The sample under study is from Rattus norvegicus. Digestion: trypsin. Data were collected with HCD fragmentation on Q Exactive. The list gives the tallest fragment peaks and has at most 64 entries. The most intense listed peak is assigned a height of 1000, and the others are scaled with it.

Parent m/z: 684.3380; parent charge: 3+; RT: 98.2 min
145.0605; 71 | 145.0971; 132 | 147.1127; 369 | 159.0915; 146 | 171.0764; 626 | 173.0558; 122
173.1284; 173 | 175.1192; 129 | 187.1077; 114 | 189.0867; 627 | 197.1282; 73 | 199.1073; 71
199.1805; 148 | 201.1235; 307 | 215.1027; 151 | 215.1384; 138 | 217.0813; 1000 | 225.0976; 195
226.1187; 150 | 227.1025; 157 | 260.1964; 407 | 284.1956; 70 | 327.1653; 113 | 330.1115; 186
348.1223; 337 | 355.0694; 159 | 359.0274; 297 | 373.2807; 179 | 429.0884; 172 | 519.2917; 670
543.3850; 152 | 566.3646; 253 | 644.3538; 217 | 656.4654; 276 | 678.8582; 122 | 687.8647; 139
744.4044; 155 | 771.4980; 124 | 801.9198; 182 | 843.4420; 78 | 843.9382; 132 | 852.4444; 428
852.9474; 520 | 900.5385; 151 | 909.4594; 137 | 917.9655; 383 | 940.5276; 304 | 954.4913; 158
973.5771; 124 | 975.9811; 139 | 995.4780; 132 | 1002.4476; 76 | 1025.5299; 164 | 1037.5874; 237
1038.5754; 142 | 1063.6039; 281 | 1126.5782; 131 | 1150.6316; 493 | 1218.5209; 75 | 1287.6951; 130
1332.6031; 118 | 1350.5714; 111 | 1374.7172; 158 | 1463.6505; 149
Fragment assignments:
| m/z | ion |
|---|---|
| 147.1127 | y1 |
| 260.1964 | y2 |
| 373.2807 | y3 |
| 543.3850 | y5 |
| 656.4654 | y6 |
| 771.4980 | y7 |
| 900.5385 | y8 |
| 1063.6039 | y9 |
| 1150.6316 | y10 |
| 1287.6951 | y11 |
| 644.3538 | y11^2 |
| 1374.7172 | y12 |
| 687.8647 | y12^2 |
| 744.4044 | y13^2 |
| 801.9198 | y14^2 |
| 852.4444 | y15^2 |
| 917.9655 | y16^2 |
| 217.0813 | b2 |
| 348.1223 | b3 |
| 678.8582 | y12-H2O^2 |
| 843.4420 | y15-H2O^2 |
| 843.9382 | y15-NH3^2 |
| 909.4594 | y16-NH3^2 |
| 330.1115 | b3-H2O |
| 189.0867 | a2 |
| 173.1284 | internal IS-CO |
| 201.1235 | internal IS |
| 225.0976 | internal SH |
| 284.1956 | internal LGL |
| 852.9474 | y15^2 isotope |
Putative IDs:
* TDMTDISHSYEDLGLLLK | 0.99
Elemental formula: C89H143N21O32S; Calculated monoisotopic mass: 2049.9929 Da; Precursor mass error: -0.3 ppm; Explained intensity: 58%; Bond coverage: 15 of 17; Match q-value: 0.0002; Measured neutral mass: 2049.992 Da; Residues the ladder does not order: T1-D2, G14-L15